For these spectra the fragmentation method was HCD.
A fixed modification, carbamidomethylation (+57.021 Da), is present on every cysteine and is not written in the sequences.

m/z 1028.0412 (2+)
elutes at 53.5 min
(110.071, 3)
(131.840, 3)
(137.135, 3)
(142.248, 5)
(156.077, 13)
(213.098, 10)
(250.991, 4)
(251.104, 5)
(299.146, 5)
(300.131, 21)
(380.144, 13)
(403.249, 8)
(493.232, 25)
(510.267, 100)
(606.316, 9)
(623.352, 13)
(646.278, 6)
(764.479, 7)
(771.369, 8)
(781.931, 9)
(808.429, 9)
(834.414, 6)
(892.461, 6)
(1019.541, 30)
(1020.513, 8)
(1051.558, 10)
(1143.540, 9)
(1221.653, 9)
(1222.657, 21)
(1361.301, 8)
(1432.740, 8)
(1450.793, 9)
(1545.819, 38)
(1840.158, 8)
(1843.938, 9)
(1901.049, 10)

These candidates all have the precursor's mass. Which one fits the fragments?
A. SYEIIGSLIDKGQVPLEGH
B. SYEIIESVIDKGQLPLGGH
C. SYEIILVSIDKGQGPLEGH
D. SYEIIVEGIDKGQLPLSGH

Choose D, SYEIIVEGIDKGQLPLSGH. Series b and y, matched ions: 7 for A, 7 for B, 7 for C and 16 for D.

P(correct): 0.99
Assigned peaks: 110.07 -> Imm-H; 156.08 -> y1; 213.10 -> y2; 251.10 -> b2; 300.13 -> y3; 380.14 -> b3; 493.23 -> b4; 510.27 -> y5; 606.32 -> b5; 623.35 -> y6; 781.93 -> y15^2; 808.43 -> y8; 834.41 -> b7; 1019.54 -> prec-NH3^2; 1051.56 -> y10; 1221.65 -> y12; 1432.74 -> b13; 1545.82 -> b14